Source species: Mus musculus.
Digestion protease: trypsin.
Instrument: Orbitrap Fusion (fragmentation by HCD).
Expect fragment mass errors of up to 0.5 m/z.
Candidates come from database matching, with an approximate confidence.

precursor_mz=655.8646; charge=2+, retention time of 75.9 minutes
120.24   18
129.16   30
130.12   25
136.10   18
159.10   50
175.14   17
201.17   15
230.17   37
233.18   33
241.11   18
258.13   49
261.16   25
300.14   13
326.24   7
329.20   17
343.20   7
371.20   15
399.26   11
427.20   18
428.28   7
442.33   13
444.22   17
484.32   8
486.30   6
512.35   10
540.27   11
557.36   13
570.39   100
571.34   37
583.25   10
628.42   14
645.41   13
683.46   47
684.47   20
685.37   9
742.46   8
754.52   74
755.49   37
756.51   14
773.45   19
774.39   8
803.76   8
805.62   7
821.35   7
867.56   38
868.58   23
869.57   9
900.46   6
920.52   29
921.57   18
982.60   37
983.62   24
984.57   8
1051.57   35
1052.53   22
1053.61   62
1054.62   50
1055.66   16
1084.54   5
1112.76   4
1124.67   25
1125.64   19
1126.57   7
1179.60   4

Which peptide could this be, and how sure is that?
1) WAADLALPQLGR, very strong

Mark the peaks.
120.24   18 ?
129.16   30 ?
130.12   25 ?
136.10   18 ?
159.10   50 ?
175.14   17 y1
201.17   15 ?
230.17   37 a2
233.18   33 ?
241.11   18 b2-NH3
258.13   49 b2
261.16   25 ?
300.14   13 ?
326.24   7 ?
329.20   17 b3
343.20   7 ?
371.20   15 ?
399.26   11 ?
427.20   18 b4-NH3
428.28   7 b4-NH3 iso1
442.33   13 ?
444.22   17 b4
484.32   8 ?
486.30   6 ?
512.35   10 ?
540.27   11 ?
557.36   13 b5
570.39   100 y5
571.34   37 y5 iso1
583.25   10 ?
628.42   14 b6
645.41   13 ?
683.46   47 y6
684.47   20 y6 iso1
685.37   9 ?
742.46   8 ?
754.52   74 y7
755.49   37 y7 iso1
756.51   14 ?
773.45   19 ?
774.39   8 ?
803.76   8 ?
805.62   7 ?
821.35   7 b8-NH3
867.56   38 y8
868.58   23 y8 iso1
869.57   9 ?
900.46   6 ?
920.52   29 ?
921.57   18 ?
982.60   37 y9
983.62   24 y9 iso1
984.57   8 ?
1051.57   35 ?
1052.53   22 ?
1053.61   62 y10
1054.62   50 y10 iso1
1055.66   16 ?
1084.54   5 ?
1112.76   4 ?
1124.67   25 y11
1125.64   19 y11 iso1
1126.57   7 ?
1179.60   4 ?